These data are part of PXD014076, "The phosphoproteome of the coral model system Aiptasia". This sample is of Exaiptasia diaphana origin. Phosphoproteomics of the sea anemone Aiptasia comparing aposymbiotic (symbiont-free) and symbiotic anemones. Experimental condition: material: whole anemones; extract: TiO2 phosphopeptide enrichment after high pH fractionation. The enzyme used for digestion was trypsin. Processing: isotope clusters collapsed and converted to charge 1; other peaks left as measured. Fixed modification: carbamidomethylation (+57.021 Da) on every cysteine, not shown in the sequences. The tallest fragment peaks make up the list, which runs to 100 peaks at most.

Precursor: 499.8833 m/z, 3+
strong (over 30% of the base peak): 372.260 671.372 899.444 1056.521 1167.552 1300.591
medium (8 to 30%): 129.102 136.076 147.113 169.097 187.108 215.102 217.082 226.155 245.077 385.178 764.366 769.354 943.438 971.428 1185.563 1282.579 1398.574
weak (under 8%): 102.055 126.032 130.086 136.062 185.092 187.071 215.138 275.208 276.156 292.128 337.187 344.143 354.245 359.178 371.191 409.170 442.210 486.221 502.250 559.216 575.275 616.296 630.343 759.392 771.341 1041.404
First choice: VDEIS[Phospho]DEEEPKK
Confidence in the match: almost certain, 99%
Other contenders: -
PTMs: phosphorylation on S5 | Formula: C59H97N14O29P | Calculated mass: 1496.6284 Da | Precursor mass error: -0.2 ppm | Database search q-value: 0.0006 | Protein: non-specific serine/threonine protein kinase (A0A913XT11) | Species: Exaiptasia diaphana | Neutral mass: 1496.628 Da | Stretches of unproven order: S5-D6
Peak assignments: 102.055 immonium E | 129.102 y1-H2O+ | 130.086 y1-NH3+ | 147.113 y1+ | 187.108 a2+ | 215.102 b2+ | 217.082 int. DE-CO | 226.155 int. PK | 245.077 int. DE | 275.208 y2+ | 344.143 b3+ | 371.191 y6-H2O++ | 372.260 y3+ | 630.343 y5+ | 759.392 y6+ | 943.438 y8-H3PO4+ | 1041.404 y8+ | 1056.521 y9-H3PO4+ | 1185.563 y10-H3PO4+ | 1300.591 y11-H3PO4+ | 1398.574 y11+